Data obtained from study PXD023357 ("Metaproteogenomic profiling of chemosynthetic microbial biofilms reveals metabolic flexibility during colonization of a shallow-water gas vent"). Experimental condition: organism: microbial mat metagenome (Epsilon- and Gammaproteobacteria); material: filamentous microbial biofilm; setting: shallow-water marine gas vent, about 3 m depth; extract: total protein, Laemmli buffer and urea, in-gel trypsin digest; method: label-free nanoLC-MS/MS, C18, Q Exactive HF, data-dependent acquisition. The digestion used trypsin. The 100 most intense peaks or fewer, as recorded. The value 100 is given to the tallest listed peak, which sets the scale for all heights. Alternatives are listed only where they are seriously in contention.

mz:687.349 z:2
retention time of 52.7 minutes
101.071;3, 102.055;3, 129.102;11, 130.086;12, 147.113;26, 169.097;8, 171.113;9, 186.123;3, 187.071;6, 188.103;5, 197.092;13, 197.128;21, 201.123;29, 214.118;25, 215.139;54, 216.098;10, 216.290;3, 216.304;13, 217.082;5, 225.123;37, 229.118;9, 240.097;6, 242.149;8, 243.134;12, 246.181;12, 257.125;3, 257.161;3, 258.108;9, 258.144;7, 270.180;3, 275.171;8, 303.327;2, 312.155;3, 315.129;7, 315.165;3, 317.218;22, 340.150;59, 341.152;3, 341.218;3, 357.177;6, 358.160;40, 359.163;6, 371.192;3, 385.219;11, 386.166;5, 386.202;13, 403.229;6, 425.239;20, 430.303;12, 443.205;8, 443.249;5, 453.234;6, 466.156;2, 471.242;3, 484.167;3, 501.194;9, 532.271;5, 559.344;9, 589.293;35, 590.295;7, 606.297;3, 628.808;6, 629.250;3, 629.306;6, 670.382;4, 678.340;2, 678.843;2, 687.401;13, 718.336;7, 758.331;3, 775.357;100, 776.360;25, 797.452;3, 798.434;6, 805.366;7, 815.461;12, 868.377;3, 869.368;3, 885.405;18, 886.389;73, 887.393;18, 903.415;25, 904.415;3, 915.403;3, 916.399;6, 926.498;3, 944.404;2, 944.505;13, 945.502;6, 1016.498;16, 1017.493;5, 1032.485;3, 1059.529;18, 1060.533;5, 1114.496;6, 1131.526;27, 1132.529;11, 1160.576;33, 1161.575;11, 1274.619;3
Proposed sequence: VNTDEQQEIAVK, near certain, 99%
Modified residues: none
Formula: C57H96N16O23
Calculated mass: 1372.6834 Da
Order taken from the database: none
Fragment matches:
mz,ion
1160.576,y10
147.113,y1
214.118,b2
317.218,y3
1059.529,y9
944.505,y8
197.092,b2-NH3
815.461,y7
430.303,y4
246.181,y2
130.086,y1-NH3
1161.575,y10 13C
129.102,y1-H2O
559.344,y5
501.194,DEQQ internal
628.808,y11-H2O²⁺
629.306,y11-H2O²⁺ 13C
798.434,y7-NH3
945.502,y8 13C
386.166,EQQ internal
1060.533,y9 13C
670.382,y6-NH3
102.055,Imm-E
101.071,Imm-Q
926.498,y8-H2O
315.165,b3
371.192,QEI internal
186.123,a2
1274.619,y11
797.452,y7-H2O
678.843,precursor-H2O²⁺ 13C
678.340,precursor-H2O²⁺